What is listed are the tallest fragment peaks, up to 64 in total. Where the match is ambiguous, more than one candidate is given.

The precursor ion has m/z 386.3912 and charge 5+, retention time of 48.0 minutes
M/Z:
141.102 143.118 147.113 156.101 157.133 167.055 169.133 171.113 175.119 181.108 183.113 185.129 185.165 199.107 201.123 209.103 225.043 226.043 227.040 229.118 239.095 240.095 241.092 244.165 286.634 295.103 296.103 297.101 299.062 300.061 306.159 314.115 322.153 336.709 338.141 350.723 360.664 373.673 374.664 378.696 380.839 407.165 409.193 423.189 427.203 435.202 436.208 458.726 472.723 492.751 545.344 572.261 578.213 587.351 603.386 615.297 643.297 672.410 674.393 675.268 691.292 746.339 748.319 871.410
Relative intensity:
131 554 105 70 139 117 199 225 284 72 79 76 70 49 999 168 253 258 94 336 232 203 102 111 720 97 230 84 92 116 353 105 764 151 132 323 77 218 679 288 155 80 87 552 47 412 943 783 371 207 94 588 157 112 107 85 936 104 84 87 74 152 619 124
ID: AVMHHDGPVIDIAHEMR
Estimated probability: 99%
Molecular formula: C82H130N26O24S2; Precursor error: +0.2 ppm; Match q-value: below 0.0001; Protein: DNA gyrase subunit A (gyrA, A1B8T7); Protein positions: 20-36
Peak labels:
- 143.12: a2
- 157.13: int(IA-28)
- 171.11: b2
- 175.12: y1
- 181.11: int(AH-28)
- 185.13: int(IA)
- 201.12: int(ID-28)
- 209.10: int(AH)
- 229.12: int(ID)
- 286.63: y4^2+
- 306.16: y2
- 322.15: y5^2+
- 374.66: b7^2+
- 378.70: y6^2+
- 407.17: int(HDGP)
- 423.19: b8^2+
- 427.20: y7-18^2+
- 435.20: y3
- 436.21: y7^2+
- 472.72: b9^2+
- 492.75: y8^2+
- 572.26: y4
- 643.30: y5
- 691.29: b6
- 748.32: b7
- 871.41: y7

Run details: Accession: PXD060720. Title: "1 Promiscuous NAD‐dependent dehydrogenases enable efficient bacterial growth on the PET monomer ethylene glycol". Sample origin: Paracoccus denitrificans SD1. Experimental condition: material: cells. Digested with trypsin. The spectra come from Orbitrap Exploris 480, and fragmentation was by HCD.